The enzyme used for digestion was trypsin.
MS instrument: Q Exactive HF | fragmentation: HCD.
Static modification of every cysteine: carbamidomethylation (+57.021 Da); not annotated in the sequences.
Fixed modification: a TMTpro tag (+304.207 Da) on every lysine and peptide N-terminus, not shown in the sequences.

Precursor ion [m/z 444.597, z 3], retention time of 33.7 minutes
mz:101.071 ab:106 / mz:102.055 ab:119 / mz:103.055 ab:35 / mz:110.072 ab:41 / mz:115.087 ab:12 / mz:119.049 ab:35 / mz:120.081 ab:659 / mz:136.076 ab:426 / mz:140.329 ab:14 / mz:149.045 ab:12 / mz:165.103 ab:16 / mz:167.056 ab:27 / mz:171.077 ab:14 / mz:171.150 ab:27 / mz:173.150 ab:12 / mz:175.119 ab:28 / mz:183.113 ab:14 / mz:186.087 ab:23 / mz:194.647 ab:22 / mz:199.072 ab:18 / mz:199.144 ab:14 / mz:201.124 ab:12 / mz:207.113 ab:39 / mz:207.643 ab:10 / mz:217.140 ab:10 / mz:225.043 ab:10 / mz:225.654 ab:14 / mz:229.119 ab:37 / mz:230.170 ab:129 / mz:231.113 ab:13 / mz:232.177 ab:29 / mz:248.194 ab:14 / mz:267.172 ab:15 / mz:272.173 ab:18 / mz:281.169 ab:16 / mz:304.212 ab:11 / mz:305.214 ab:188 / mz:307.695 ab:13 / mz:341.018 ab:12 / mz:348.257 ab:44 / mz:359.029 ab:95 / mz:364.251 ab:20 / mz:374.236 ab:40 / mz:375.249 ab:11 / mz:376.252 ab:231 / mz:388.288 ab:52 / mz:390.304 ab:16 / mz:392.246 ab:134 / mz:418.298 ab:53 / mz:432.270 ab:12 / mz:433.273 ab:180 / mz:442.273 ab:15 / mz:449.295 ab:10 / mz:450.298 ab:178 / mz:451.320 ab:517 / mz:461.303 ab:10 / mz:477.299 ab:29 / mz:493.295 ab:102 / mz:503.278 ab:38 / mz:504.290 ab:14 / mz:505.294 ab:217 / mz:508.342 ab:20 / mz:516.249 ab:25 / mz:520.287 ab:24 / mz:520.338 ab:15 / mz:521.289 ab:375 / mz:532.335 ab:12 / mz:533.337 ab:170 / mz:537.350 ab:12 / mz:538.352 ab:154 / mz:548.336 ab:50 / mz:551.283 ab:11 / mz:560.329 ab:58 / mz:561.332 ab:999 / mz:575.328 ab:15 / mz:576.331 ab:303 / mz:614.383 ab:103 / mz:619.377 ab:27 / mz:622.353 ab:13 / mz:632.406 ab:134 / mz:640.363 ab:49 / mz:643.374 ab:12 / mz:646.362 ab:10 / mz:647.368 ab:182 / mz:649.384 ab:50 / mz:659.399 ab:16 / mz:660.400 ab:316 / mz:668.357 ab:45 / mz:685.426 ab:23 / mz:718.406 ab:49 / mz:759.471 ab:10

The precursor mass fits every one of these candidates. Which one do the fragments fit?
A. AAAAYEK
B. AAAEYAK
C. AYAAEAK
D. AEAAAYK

D. b and y ions matched to peaks: 2 for A, 4 for B, 2 for C and 9 for D.

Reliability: 99%
Fragment annotation: y1 = 451.320, immonium Y = 136.076, b3 = 576.331, b1 = 376.252, b2 = 505.294, whole tag = 305.214, b4 = 647.368, immonium E = 102.055, y2 = 614.383, a3 = 548.336, b5 = 718.406, a1 = 348.257, a2 = 477.299, a4 = 619.377, y3 = 685.426, y2²⁺ = 307.695